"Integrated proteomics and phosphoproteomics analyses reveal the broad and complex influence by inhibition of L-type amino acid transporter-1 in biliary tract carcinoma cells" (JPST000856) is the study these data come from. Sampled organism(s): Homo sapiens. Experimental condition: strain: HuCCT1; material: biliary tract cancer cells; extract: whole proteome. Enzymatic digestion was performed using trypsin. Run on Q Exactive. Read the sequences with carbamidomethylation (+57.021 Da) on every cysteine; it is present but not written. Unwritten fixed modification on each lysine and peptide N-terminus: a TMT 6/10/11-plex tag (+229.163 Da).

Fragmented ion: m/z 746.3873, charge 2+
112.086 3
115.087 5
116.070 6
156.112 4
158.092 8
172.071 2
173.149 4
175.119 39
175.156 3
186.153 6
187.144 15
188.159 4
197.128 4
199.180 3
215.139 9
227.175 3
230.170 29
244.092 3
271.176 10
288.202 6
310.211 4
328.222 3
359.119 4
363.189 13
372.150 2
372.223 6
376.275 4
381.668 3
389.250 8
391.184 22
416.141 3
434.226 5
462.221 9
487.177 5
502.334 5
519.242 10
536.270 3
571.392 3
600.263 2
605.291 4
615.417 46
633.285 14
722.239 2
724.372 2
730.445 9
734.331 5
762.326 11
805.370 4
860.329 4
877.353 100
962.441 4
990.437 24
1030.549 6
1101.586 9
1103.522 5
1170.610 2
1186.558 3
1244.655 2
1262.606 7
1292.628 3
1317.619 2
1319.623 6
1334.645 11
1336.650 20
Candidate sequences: unidentified
Precursor neutral mass: 1490.760 Da